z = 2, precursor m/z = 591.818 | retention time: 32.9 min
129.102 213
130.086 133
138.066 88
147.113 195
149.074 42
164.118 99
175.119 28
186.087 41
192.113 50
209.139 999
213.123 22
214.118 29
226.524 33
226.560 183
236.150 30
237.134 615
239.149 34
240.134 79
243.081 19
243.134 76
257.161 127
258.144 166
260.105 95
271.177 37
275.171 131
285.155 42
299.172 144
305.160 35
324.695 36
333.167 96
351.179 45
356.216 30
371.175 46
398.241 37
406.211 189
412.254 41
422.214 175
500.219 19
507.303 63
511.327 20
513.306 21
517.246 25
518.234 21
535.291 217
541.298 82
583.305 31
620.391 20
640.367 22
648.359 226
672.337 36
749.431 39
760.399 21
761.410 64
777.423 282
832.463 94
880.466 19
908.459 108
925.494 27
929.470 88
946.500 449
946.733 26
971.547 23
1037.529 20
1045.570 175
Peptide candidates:
1. HVNAILEMQK | near certain
Modified residues: none | Cleavages seen: 8 of 9 | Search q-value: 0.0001
Peak annotations: 129.10 = y1-H2O | 130.09 = y1-NH3 | 147.11 = y1 | 186.09 = internal-NA | 209.14 = a2 | 214.12 = internal-VN | 237.13 = b2 | 243.13 = internal-LE | 257.16 = y2-H2O | 258.14 = y2-NH3 | 260.11 = internal-MQ | 275.17 = y2 | 285.16 = internal-VNA | 299.17 = internal-NAI | 324.70 = b6++ | 333.17 = b3-H2O | 351.18 = b3 | 356.22 = internal-ILE | 398.24 = internal-VNAI | 406.21 = y3 | 412.25 = internal-NAIL | 422.21 = b4 | 517.25 = y4-H2O | 583.31 = precursor-NH3++ | 749.43 = a7 | 760.40 = b7-NH3 | 777.42 = b7 | 832.46 = y7 | 880.47 = a8 | 908.46 = b8 | 929.47 = y8-NH3 | 946.50 = y8 | 1045.57 = y9

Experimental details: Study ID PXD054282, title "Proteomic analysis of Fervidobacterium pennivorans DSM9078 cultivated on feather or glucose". The sample comes from Fervidobacterium pennivorans DSM 9078. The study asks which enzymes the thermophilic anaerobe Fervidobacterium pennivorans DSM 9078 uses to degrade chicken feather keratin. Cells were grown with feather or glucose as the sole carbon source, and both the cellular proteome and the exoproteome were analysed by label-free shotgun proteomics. Sample conditions: strain: DSM 9078; genome: CP003260. Digested with trypsin. MS used: Orbitrap Exploris 480.